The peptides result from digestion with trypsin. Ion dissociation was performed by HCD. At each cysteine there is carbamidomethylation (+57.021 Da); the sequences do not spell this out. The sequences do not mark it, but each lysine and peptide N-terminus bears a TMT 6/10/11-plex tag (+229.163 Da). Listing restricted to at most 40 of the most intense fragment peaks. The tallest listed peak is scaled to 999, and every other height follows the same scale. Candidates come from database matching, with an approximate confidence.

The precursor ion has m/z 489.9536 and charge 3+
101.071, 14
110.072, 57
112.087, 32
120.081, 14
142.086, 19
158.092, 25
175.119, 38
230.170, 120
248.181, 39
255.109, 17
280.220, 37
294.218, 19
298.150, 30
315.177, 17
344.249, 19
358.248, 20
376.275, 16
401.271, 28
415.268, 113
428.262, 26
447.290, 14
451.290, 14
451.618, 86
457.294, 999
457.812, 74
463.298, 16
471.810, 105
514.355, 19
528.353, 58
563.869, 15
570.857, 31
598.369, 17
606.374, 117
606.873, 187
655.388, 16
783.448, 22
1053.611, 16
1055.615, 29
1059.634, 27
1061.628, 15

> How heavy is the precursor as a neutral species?
It comes to 1466.839 Da, via (m/z − 1.00728) × 3.

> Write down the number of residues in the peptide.
Residues: 8.

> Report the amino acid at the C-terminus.
Residue: arginine (R).

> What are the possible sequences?
KQNLLAS[Phospho]R
Assignment confidence: 99%

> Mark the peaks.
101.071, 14 immonium Q
110.072, 57 n/a
112.087, 32 immonium R-NH3
120.081, 14 n/a
142.086, 19 n/a
158.092, 25 y1-NH3
175.119, 38 y1
230.170, 120 tag ion
248.181, 39 n/a
255.109, 17 y4-NH3++
280.220, 37 n/a
294.218, 19 b1++
298.150, 30 n/a
315.177, 17 y3-H3PO4
344.249, 19 n/a
358.248, 20 b2++
376.275, 16 n/a
401.271, 28 n/a
415.268, 113 b3++
428.262, 26 y4-H3PO4
447.290, 14 n/a
451.290, 14 n/a
451.618, 86 n/a
457.294, 999 parent-H3PO4+++
457.812, 74 n/a
463.298, 16 b4-NH3++
471.810, 105 b4++
514.355, 19 n/a
528.353, 58 b5++
563.869, 15 b6++
570.857, 31 n/a
598.369, 17 n/a
606.374, 117 n/a
606.873, 187 n/a
655.388, 16 y6-H3PO4
783.448, 22 y7-H3PO4
1053.611, 16 n/a
1055.615, 29 n/a
1059.634, 27 n/a
1061.628, 15 n/a